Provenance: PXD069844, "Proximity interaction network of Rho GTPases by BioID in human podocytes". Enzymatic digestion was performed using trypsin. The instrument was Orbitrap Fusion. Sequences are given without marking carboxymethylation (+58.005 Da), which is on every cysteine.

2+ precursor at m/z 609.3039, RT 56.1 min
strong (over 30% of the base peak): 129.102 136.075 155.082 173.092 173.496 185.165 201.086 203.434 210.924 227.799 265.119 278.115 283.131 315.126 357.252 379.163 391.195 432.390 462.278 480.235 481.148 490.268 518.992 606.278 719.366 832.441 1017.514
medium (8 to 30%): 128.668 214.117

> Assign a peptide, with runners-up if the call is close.
AENALLQDSEK
Confidence: very strong, 99%
Other possibilities: none found

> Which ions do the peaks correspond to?
- 129.10: y1-18
- 173.09: a2
- 201.09: b2
- 315.13: b3
- 606.28: y5
- 719.37: y6
- 832.44: y7
- 1017.51: y9

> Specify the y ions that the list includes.
y5, y6, y7 and y9.

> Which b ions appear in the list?
b2 and b3.

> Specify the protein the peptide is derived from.
Inactive tyrosine-protein kinase PEAK1 (PEAK1, Q9H792), residues 1020 to 1030.

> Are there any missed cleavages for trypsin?
None were missed.